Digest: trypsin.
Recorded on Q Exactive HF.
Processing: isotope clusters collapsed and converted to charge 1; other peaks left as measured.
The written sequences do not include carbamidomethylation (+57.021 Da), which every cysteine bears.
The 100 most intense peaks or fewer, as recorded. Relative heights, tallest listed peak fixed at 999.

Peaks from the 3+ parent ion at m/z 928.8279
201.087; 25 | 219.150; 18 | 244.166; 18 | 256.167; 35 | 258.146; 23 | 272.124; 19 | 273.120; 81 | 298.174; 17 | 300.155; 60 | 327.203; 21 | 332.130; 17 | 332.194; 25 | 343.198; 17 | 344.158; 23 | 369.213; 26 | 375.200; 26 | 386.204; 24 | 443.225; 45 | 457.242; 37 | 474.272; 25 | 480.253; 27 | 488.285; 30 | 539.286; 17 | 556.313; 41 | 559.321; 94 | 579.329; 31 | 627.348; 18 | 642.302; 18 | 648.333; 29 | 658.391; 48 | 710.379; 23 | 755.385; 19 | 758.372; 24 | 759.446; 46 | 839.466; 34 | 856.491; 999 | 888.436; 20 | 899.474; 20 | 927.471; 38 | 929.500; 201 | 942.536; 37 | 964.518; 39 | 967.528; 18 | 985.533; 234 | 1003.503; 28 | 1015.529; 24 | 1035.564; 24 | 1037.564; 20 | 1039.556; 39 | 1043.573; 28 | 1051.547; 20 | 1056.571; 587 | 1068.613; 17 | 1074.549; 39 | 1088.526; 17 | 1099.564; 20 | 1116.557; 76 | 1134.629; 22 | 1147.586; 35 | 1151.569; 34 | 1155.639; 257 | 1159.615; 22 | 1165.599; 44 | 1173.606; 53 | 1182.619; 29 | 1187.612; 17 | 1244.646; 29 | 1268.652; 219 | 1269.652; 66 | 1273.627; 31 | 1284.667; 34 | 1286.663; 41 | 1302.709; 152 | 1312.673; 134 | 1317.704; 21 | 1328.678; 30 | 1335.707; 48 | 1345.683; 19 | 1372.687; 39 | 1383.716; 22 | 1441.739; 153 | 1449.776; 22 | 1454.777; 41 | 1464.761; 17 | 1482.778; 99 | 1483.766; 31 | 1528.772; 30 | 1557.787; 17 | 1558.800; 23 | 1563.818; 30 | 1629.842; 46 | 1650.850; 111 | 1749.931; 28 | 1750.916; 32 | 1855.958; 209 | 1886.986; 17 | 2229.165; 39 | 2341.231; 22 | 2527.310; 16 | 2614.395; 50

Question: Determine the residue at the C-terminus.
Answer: That is arginine (R).

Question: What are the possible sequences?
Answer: AVSGQIATLGHVSNFFVAEPTVALAER
Posterior probability: 0.99
Next best: none close

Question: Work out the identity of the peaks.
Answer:
201.09,int. AE
256.17,int. ALA
258.15,b3+
273.12,int. SGQ
300.16,int. VAE
343.20,int. ATLG
369.21,int. PTVA
375.20,y3+
386.20,int. SGQI
443.23,b5+
488.29,y4+
539.29,b6-NH3+
556.31,b6+
559.32,y5+
627.35,b7+
658.39,y6+
710.38,b8-H2O+
839.47,y8-NH3+
856.49,y8+
967.53,y9-H2O+
985.53,y9+
1035.56,b11+
1056.57,y10+
1134.63,b12+
1155.64,y11+
1302.71,y12+
1317.70,b14-H2O+
1335.71,b14+
1449.78,y13+
1454.78,a15+
1464.76,b15-H2O+
1482.78,b15+
1563.82,y14+
1629.84,b16+
1650.85,y15+
1749.93,y16+
1886.99,y17+
2229.17,y21+

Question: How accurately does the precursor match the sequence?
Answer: theoretical_mz=928.8275; error=+0.4 ppm.

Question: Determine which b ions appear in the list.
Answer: b3, b5, b6, b7, b11, b12, b14, b15 and b16.

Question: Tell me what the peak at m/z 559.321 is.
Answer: The peak at m/z 559.321 belongs to y5+, i.e. the last 5 residues (ALAER), charge 1+.

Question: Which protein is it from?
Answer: Acetylornithine aminotransferase (argD2, A0ABY3ZAG6), residues 75 to 101.